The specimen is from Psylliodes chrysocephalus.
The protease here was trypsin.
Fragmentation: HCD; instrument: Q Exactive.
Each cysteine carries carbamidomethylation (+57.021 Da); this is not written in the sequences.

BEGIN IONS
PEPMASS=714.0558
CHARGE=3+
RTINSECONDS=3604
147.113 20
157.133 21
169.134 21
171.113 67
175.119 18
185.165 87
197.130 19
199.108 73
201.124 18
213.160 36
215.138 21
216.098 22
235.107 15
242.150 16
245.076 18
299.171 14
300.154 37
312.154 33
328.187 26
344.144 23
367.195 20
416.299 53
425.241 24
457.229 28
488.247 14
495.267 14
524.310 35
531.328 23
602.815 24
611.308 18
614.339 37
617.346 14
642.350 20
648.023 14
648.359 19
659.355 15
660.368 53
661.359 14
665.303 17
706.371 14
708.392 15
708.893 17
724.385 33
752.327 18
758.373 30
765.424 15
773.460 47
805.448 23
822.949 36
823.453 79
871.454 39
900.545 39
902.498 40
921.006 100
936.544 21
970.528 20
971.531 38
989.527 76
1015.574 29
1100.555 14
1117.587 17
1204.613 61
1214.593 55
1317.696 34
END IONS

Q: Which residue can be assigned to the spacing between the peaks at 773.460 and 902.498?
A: The gap equals 129.038 and corresponds to glutamate (E), which has a residue mass of 129.043.

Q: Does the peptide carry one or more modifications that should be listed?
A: None to report.

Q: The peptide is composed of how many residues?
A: Number of residues: 19.

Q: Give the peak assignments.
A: y1 +K 147.113; y3 +LR 416.299; y4 +D 531.328; y5 +E 660.368; y6 +I 773.460; y7 +E 902.498; y8 +S 989.527; y8^2 495.267; y9 +Q 1117.587; y10 +S 1204.613; y10^2 602.815; y11 +I 1317.696; y11^2 659.355; y12^2 +V 708.893; y13^2 +I 765.424; y14^2 +D 822.949; y16^2 +PV 921.006; y16^3 614.339; y17^2 +T 971.531; y17^3 648.023; b2 +TP 199.108; b3 +T 300.154; b6 +PVD 611.308; b7 +I 724.385; b8 +V 823.453; b9 +I 936.544; y5-H2O 642.350; y9-NH3 1100.555; b7-H2O 706.371; b8-H2O 805.448; a2 171.113; p-NH3^3 708.392; internal PV-CO 169.134; internal PV 197.130; internal IS 201.124; internal SQ 216.098; internal ED 245.076; internal PVD 312.154; internal PVDI 425.241; internal PVDIV 524.310; y17^3 iso1 648.359

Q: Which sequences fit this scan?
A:
- TPTPVDIVISQSEIEDLRK, probability 0.99
Another precursor seems to contribute: LVDEVIYEVYGK (2+), giving b2 213.160; b3 328.187; y3 367.195; b4 457.229; y6 758.373; y7 871.454; y8 970.528; y10 1214.593